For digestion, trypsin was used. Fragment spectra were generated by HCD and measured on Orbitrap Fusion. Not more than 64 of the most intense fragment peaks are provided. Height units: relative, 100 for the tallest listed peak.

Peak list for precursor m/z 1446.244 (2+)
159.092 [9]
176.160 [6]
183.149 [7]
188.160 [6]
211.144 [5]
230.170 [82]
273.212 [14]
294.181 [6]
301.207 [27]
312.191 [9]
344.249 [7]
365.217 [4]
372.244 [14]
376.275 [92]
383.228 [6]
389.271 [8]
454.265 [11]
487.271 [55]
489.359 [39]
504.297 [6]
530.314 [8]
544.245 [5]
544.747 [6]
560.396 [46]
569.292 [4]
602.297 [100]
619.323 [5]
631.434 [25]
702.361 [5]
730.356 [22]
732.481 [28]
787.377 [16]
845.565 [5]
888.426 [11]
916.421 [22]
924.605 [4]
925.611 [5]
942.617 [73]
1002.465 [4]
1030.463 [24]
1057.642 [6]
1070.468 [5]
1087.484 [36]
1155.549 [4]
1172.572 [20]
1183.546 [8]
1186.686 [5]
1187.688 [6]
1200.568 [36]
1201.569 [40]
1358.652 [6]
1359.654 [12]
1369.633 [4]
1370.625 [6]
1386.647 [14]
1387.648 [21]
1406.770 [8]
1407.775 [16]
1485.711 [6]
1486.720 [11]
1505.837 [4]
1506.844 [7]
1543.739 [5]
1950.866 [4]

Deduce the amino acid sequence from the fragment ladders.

A precursor at m/z 1446.244 with charge 2+ means a neutral mass of 2890.473 Da.

y ions, from the C-terminus, starting at water plus a proton (19.018):
y1 376.275: +357.257 = K(+229.16)
y2 489.359: +113.084 = L/I
y3 560.396: +71.037 = A
y4 631.434: +71.038 = A
y5 732.481: +101.047 = T
y6 845.565: +113.084 = L/I
y7 942.617: +97.052 = P
y8 1057.642: +115.025 = D
y9 1186.686: +129.044 = E
y11 1406.770: +220.084 = a mass that would fit G + Y
y12 1505.837: +99.067 = V
Step from the final y ion to the whole peptide (MH+): 1385.64 = a gap, not read here

b series, reading in from the N-terminus, initial value a proton (1.007):
b1 301.207: +300.200 = A with the terminal +229.16
b2 372.244: +71.037 = A
b3 487.271: +115.027 = D
b4 602.297: +115.026 = D
b5 730.356: +128.059 = Q
b6 787.377: +57.021 = G
b7 916.421: +129.044 = E
b8 1030.463: +114.042 = N
b9 1087.484: +57.021 = G
b10 1200.568: +113.084 = L/I
b11 1386.647: +186.079 = W
b12 1485.711: +99.064 = V

Partial sequence: [TMT6plex]-AADDQGENGLWV<220.084>EDPLTAALK[TMT6plex]. Each L may be isoleucine.

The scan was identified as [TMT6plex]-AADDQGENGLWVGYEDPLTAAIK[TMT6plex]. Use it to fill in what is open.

220.084: GY, 220.085 by calculation
The peptide's calculated mass is 2890.475 Da.

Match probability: 99%
Fragment assignments: 376.275 y1 | 489.359 y2 | 560.396 y3 | 631.434 y4 | 732.481 y5 | 845.565 y6 | 942.617 y7 | 1057.642 y8 | 1186.686 y9 | 1406.770 y11 | 1505.837 y12 | 301.207 b1 | 372.244 b2 | 487.271 b3 | 602.297 b4 | 730.356 b5 | 787.377 b6 | 916.421 b7 | 1030.463 b8 | 1087.484 b9 | 1200.568 b10 | 1386.647 b11 | 1485.711 b12 | 924.605 y7-H2O | 1183.546 b10-NH3 | 273.212 a1 | 344.249 a2 | 702.361 a5 | 888.426 a7 | 1002.465 a8 | 1172.572 a10 | 1358.652 a11 | 183.149 int(PL-CO) | 211.144 int(PL) | 294.181 int(PLT-H2O) | 312.191 int(PLT) | 383.228 int(PLTA) | 454.265 int(PLTAA) | 159.092 immonium W | 230.170 intact tag | 1187.688 y9 isotope | 1201.569 b10 isotope | 1387.648 b11 isotope | 1486.720 b12 isotope | 1506.844 y12 isotope